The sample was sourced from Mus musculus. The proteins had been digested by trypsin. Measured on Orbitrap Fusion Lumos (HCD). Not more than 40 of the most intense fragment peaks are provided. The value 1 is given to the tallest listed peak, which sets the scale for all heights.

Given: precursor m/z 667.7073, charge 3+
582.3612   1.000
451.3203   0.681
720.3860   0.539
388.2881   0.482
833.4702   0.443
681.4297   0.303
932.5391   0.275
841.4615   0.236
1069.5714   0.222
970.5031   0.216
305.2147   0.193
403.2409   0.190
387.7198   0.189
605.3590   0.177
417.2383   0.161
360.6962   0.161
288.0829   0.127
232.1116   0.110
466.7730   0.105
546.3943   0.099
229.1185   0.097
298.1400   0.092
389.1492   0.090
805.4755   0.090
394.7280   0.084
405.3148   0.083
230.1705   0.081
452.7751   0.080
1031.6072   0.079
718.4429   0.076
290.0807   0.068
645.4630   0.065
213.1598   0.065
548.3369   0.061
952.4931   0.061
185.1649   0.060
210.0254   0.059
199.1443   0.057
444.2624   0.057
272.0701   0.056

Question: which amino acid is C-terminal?
Lysine, i.e. K.

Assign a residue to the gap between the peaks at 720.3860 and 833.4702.
The peaks are 113.0842 apart, matching leucine or isoleucine (L/I) with residue mass 113.0841.

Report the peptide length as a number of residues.
It has 12 residues.

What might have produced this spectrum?
DGDK[TMTpro]LVVEC[Carbamidomethyl]VMK[TMTpro]
Confidence: almost certain, 99%

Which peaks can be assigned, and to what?
185.1649: internal LV-CO, 199.1443: internal VV, 213.1598: internal LV, 229.1185: internal VE, 272.0701: internal EC[Carbamidomethyl]-H2O, 288.0829: b3, 290.0807: internal EC[Carbamidomethyl], 305.2147: whole tag, 360.6962: b4(2+), 389.1492: internal VEC[Carbamidomethyl], 417.2383: b5(2+), 451.3203: y1, 466.7730: b6(2+), 546.3943: internal K[TMTpro]L, 548.3369: internal DK[TMTpro], 582.3612: y2, 605.3590: internal GDK[TMTpro], 645.4630: internal K[TMTpro]LV, 681.4297: y3, 718.4429: internal GDK[TMTpro]L, 720.3860: b4, 805.4755: a5, 833.4702: b5, 841.4615: y4, 932.5391: b6, 952.4931: y5-H2O, 970.5031: y5, 1031.6072: b7, 1069.5714: y6

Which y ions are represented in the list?
y1, y2, y3, y4, y5 and y6.

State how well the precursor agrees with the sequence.
Calculated m/z: 667.7050; error: +3.4 ppm.

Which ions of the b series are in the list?
b3, b4, b5, b6 and b7.

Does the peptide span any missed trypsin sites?
1, C-terminal to K4.